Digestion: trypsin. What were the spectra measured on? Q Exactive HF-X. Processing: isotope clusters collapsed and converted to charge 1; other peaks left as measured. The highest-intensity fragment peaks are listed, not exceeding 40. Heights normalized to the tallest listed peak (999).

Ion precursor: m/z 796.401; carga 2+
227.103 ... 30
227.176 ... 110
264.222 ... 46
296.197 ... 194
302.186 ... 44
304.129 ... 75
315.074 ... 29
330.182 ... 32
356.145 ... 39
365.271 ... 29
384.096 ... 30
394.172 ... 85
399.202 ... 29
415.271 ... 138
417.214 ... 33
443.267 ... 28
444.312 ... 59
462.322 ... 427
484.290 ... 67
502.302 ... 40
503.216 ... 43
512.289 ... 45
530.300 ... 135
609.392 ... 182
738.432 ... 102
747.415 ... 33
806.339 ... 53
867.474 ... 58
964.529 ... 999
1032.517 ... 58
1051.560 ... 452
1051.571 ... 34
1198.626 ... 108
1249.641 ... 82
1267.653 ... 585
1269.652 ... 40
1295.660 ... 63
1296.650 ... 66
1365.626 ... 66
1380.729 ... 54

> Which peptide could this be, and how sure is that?
LLS[+79.9663]FSPEEFPTLK[+4.0251]
How sure: 0.99

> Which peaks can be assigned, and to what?
227.103,int PE
227.176,b2+
264.222,y2+
296.197,b3-H3PO4+
315.074,int S[+79.9663]F
356.145,int PEE
365.271,y3+
394.172,b3+
443.267,b4-H3PO4+
444.312,y4-H2O+
462.322,y4+
503.216,int PEEF
530.300,b5-H3PO4+
609.392,y5+
738.432,y6+
747.415,prec-H3PO4++
867.474,y7+
964.529,y8+
1051.560,y9+
1198.626,y10+
1267.653,y11-H3PO4+
1365.626,y11+
1380.729,y12-H3PO4+

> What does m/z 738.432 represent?
What appears at m/z 738.432 is y6+, namely the last 6 residues (EFPTLK), charge 1+.